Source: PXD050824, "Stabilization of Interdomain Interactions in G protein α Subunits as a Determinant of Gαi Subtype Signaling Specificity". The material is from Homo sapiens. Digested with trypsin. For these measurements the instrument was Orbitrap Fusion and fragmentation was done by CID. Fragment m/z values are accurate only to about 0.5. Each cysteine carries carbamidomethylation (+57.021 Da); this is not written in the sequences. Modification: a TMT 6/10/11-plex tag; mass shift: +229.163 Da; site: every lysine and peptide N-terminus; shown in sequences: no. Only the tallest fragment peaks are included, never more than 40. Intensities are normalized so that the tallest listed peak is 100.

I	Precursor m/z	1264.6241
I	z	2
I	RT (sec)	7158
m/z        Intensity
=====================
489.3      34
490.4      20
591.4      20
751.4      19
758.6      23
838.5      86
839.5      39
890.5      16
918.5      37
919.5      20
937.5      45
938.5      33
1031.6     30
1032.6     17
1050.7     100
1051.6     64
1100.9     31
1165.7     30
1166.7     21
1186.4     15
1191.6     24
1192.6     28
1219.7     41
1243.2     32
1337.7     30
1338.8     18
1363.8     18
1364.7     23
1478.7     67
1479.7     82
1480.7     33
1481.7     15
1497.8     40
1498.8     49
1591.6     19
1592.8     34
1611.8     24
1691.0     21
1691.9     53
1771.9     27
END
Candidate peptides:
  VCPTACICATDIVSCTNK: 99%
Chemical formula: C98[13C]8H180N26[15N]2O34S4 | Precursor mass error: +1.1 ppm | Cleavages seen: 13 of 17 | Observed mass: 2527.234 Da | Peptide ends: one end was not made by the enzyme | Order taken from the database: P3-A5, A9-T10, N17-K18
Marked peaks:
| m/z | ion |
|---|---|
| 1050.7 | y7 |
| 838.5 | y5 |
| 1478.7 | b11 |
| 1051.6 | y7 isotope |
| 937.5 | y6 |
| 1497.8 | y11 |
| 839.5 | y5 isotope |
| 918.5 | b6 |
| 489.3 | b2 |
| 938.5 | y6 isotope |
| 1100.9 | y17++ |
| 1165.7 | y8 |
| 1337.7 | y10 |
| 1031.6 | b7 |
| 1191.6 | b8 |
| 758.6 | b5 |
| 1691.0 | b13 |
| 1166.7 | y8 isotope |
| 919.5 | b6 isotope |
| 490.4 | y2 |
| 591.4 | y3 |
| 751.4 | y4 |
| 1338.8 | y10 isotope |
| 1363.8 | b10 |
| 1032.6 | b7 isotope |
| 890.5 | a6 |